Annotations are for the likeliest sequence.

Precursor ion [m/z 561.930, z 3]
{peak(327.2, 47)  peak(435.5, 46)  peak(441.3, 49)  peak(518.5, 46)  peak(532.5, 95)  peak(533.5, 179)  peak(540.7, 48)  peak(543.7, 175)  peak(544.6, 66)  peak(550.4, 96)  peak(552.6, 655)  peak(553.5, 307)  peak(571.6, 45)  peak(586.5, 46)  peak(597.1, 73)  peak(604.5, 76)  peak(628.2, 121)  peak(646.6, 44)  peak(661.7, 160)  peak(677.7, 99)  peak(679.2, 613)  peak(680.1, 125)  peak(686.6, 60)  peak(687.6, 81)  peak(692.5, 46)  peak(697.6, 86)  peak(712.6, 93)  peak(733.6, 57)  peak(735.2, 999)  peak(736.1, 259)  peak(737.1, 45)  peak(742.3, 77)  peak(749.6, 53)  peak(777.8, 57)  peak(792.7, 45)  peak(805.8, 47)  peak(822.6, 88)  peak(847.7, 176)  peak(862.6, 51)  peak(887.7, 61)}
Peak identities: 441.3 y3 | 532.5 y8^2 | 540.7 b9^2 | 661.7 y10^2 | 677.7 b11-18^2 | 692.5 b6 | 735.2 y11^2 | 822.6 y5 | 862.6 b8
Ranked matches:
1) SKFEEAGIW(diox)YEHR (confidence 90%)
Mods: dioxidation on W9
Calculated monoisotopic mass: 1682.7689 Da
Share of listed intensity explained: 29%
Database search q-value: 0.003
Order not fixed by the main ion series: S1-K2, G7-I8, E11-R13

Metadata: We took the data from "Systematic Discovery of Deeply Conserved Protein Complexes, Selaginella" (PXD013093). This sample is of Selaginella moellendorffii origin. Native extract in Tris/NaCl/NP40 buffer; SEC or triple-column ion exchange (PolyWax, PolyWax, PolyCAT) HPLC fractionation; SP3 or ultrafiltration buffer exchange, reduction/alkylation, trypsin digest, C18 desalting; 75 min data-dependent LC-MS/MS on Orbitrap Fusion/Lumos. Conditions of this sample: run type: fraction series; material: green tissue; extract: native protein extract, size exclusion chromatography; fraction: SEC fraction 23. The digestion used trypsin. Spectra were acquired on Orbitrap Fusion Lumos. Low-resolution MS/MS; allow 0.5 m/z on fragment masses.